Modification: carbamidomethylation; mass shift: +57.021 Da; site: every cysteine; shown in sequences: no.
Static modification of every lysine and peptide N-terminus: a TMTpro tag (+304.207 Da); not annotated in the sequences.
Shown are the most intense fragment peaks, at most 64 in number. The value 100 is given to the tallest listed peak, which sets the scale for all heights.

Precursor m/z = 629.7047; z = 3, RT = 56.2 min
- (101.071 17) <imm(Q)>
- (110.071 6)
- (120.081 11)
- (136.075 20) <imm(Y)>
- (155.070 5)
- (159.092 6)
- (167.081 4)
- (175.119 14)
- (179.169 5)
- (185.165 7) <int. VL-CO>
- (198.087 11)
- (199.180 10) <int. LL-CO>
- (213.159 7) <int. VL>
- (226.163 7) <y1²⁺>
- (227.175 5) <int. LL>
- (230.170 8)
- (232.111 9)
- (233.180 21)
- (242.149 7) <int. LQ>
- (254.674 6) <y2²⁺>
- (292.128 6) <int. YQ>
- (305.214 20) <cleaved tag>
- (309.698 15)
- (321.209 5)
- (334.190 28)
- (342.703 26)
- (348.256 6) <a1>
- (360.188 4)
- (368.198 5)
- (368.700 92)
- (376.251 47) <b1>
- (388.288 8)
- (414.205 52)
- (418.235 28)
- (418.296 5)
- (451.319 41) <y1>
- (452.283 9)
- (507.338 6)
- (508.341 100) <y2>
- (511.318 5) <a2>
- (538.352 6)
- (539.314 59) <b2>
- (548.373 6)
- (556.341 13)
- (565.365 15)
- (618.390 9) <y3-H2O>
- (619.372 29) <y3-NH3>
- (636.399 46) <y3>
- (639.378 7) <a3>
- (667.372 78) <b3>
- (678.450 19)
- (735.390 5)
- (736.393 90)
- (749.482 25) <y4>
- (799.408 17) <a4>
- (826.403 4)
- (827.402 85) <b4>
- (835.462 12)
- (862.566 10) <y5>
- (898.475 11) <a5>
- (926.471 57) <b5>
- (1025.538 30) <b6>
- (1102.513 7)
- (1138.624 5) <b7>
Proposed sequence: AYQCVVLLQGK
Conf.: almost certain, 99%
Mods: only the fixed ones
Chemical formula: C73[13C]14H145N17[15N]4O22S
Precursor mass error: -1.2 ppm
Backbone bonds with an ion: 10 of 10
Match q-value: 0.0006
Protein's organism: Homo sapiens
Neutral mass: 1886.092 Da

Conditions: Species of origin: Homo sapiens. PC3 cells treated with gemfibrozil or DMSO, heat-challenged at several temperatures, soluble proteins digested, TMT16 labelled and pooled per temperature, fractionated offline, analysed on a Q Exactive. The proteins had been digested by trypsin. Fragment spectra were generated by HCD and measured on Q Exactive.